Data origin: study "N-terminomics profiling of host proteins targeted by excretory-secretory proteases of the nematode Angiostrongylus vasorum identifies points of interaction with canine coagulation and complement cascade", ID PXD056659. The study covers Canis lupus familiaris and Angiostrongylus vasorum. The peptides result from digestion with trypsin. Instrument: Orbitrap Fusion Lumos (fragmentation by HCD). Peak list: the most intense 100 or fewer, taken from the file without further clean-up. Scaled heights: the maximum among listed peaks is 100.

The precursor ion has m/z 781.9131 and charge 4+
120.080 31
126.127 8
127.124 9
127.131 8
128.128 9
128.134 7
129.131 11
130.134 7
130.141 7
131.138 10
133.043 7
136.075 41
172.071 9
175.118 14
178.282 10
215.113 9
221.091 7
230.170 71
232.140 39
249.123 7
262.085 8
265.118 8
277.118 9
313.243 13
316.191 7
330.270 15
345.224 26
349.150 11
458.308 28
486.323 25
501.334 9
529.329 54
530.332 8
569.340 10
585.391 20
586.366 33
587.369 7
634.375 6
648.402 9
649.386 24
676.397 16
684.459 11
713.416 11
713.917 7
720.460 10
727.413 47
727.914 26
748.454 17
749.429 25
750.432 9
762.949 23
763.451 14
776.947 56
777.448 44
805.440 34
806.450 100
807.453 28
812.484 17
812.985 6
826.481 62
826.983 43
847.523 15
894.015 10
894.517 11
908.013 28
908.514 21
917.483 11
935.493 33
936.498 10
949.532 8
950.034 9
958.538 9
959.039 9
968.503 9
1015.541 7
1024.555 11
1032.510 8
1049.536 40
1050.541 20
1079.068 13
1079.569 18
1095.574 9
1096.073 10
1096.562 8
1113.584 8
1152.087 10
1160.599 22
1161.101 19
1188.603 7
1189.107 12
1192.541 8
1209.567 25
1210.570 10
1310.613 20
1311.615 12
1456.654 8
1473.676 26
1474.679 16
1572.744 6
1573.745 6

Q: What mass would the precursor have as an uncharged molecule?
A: Subtract 1.00728 from the m/z and multiply the result by 4: 3123.623 Da.

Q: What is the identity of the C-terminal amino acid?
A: Residue: arginine (R).

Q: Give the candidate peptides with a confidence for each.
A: GNK[TMT6plex]FEYGAK[TMT6plex]VVYTC[Carbamidomethyl]NEGYQLIGR
Est. probability: 99%

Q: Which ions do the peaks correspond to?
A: 120.08 is imm F; 126.13 is reporter; 127.12 is reporter; 127.13 is reporter; 128.13 is reporter; 128.13 is reporter; 129.13 is reporter; 130.13 is reporter; 130.14 is reporter; 131.14 is reporter; 133.04 is imm C(cam); 136.08 is imm Y; 172.07 is b(2)+; 175.12 is y(1)+; 215.11 is y(2)-NH3+; 221.09 is int. YG; 230.17 is cleaved tag; 232.14 is y(2)+; 249.12 is int. FE-CO; 262.09 is int. TC[Carbamidomethyl]; 265.12 is int. YT; 277.12 is int. FE; 345.22 is y(3)+; 349.15 is int. GYQ; 458.31 is y(4)+; 486.32 is int. GAK[TMT6plex]; 501.33 is a(3)+; 529.33 is b(3)+; 530.33 is b(3)+ iso1; 569.34 is y(5)-NH3+; 585.39 is int. GAK[TMT6plex]V; 586.37 is y(5)+; 587.37 is y(5)+ iso1; 634.38 is int. K[TMT6plex]FE; 648.40 is a(4)+; 649.39 is int. YGAK[TMT6plex]; 676.40 is b(4)+; 727.41 is b(9)++; 727.91 is b(9)++ iso1; 749.43 is y(6)+; 750.43 is y(6)+ iso1; 776.95 is b(10)++; 777.45 is a(5)+; 805.44 is b(5)+; 806.45 is y(7)+; 807.45 is y(7)+ iso1; 826.48 is b(11)++; 826.98 is b(11)++ iso1; 908.01 is b(12)++; 908.51 is b(12)++ iso1; 917.48 is y(8)-H2O+; 935.49 is y(8)+; 936.50 is y(8)+ iso1; 949.53 is b(13)-H2O++; 950.03 is b(13)-H2O++ iso1; 958.54 is b(13)++; 959.04 is b(13)++ iso1; 968.50 is b(6)+; 1032.51 is y(9)-NH3+; 1049.54 is y(9)+; 1050.54 is y(9)+ iso1; 1079.07 is y(17)++; 1079.57 is y(17)++ iso1; 1095.57 is b(15)++; 1096.07 is b(15)++ iso1; 1152.09 is y(18)-NH3++; 1160.60 is y(18)++; 1161.10 is y(18)++ iso1; 1188.60 is b(17)++; 1189.11 is b(17)++ iso1; 1192.54 is y(10)-NH3+; 1209.57 is y(10)+; 1210.57 is y(10)+ iso1; 1310.61 is y(11)+; 1311.62 is y(11)+ iso1; 1456.65 is y(12)-NH3+; 1473.68 is y(12)+; 1474.68 is y(12)+ iso1; 1572.74 is y(13)+; 1573.75 is y(13)+ iso1

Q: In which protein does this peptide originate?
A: Complement factor H (CFH, A0A8C0S2A6, Canis lupus), residues 101 to 123.

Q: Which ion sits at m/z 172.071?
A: Peak at m/z 172.071, assigned b(2)+: the first 2 residues (GN), charge 1+.

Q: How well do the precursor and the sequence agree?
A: From the calculated m/z, 781.9127, an error of +0.5 ppm follows.